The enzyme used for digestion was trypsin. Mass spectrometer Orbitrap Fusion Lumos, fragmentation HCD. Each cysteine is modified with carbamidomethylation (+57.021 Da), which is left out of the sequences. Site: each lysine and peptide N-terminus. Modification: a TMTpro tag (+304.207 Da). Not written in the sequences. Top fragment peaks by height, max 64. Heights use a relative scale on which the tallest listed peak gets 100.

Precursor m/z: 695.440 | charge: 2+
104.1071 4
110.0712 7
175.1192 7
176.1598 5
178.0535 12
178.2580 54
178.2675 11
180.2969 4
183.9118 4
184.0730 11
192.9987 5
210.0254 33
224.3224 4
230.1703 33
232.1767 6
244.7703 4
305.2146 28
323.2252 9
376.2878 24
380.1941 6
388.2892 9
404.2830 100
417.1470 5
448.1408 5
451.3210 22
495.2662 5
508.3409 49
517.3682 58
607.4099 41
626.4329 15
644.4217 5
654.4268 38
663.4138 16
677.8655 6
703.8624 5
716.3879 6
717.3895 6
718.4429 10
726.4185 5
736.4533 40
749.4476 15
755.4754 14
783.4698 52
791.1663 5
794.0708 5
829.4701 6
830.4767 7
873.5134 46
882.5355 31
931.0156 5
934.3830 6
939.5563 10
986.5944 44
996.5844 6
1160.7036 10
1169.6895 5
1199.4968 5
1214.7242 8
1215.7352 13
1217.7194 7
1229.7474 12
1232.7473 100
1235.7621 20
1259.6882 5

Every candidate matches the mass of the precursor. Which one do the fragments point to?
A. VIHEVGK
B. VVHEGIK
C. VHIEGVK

A, i.e. VIHEVGK.

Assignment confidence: 99%
Fragment ions: 110.0712 = imm(H) | 305.2146 = whole tag | 376.2878 = a1 | 380.1941 = IHE internal | 404.2830 = b1 | 451.3210 = y1 | 508.3409 = y2 | 517.3682 = b2 | 607.4099 = y3 | 626.4329 = a3 | 654.4268 = b3 | 718.4429 = y4-18 | 736.4533 = y4 | 755.4754 = a4 | 783.4698 = b4 | 873.5134 = y5 | 882.5355 = b5 | 939.5563 = b6 | 986.5944 = y6